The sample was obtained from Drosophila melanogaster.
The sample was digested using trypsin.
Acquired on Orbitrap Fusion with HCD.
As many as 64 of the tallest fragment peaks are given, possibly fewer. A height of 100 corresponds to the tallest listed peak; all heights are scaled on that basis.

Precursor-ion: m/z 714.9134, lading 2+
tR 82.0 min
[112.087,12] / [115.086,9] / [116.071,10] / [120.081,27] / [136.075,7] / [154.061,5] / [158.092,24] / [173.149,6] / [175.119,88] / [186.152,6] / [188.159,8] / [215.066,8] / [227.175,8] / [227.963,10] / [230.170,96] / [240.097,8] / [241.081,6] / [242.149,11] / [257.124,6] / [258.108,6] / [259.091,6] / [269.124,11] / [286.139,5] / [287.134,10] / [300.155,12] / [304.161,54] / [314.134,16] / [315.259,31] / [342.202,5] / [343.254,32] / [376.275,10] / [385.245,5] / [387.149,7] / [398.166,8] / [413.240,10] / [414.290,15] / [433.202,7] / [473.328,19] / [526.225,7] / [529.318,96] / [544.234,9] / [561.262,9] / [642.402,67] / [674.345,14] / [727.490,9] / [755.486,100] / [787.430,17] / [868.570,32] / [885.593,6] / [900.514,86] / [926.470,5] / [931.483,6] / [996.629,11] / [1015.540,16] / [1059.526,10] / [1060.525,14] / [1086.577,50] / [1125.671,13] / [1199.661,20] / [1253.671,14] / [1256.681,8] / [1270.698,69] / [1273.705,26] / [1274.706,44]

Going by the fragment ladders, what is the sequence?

Precursor m/z = 714.9134, charge = 2+, neutral mass = 1427.812 Da.

Take water plus a proton (19.018) as the start and read the y series from the C-terminus:
y1 175.119: +156.101 = R
y2 304.161: +129.042 = E
y3 433.202: +129.041 = E
y4 561.262: +128.060 = Q
y5 674.345: +113.083 = L/I
y6 787.430: +113.085 = L/I
y7 900.514: +113.084 = L/I
y8 1015.540: +115.026 = D
y9 1086.577: +71.037 = A
Interval from the last y ion to the full peptide (MH+): 342.24 = L/I with the terminal +229.16

From the N-terminus, the b series, with one proton (1.007) as its origin:
b1 343.254: +342.247 = L/I with the terminal +229.16
b2 414.290: +71.036 = A
b3 529.318: +115.028 = D
b4 642.402: +113.084 = L/I
b5 755.486: +113.084 = L/I
b6 868.570: +113.084 = L/I
b7 996.629: +128.059 = Q
b8 1125.671: +129.042 = E
From the last b ion to the whole peptide (MH+, less water): 285.14 = tentatively E + R, or V + W, order unknown

[+229.1629]-LADLLLQEER is the matched peptide, and its calculated mass is 1427.819 Da. These steps cannot tell L from I.

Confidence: almost certain
Annotation: 112.087 immonium R-NH3; 158.092 y(1)-NH3; 175.119 y(1); 227.175 int LL; 230.170 cleaved tag; 240.097 int QE-H2O; 241.081 int EE-H2O; 242.149 int LQ; 258.108 int QE; 259.091 int EE; 287.134 y(2)-NH3; 300.155 int ADL; 304.161 y(2); 315.259 a(1); 342.202 int DLL; 343.254 b(1); 387.149 int QEE; 413.240 int ADLL; 414.290 b(2); 433.202 y(3); 529.318 b(3); 544.234 y(4)-NH3; 561.262 y(4); 642.402 b(4); 674.345 y(5); 727.490 a(5); 755.486 b(5); 787.430 y(6); 868.570 b(6); 900.514 y(7); 996.629 b(7); 1015.540 y(8); 1086.577 y(9); 1125.671 b(8)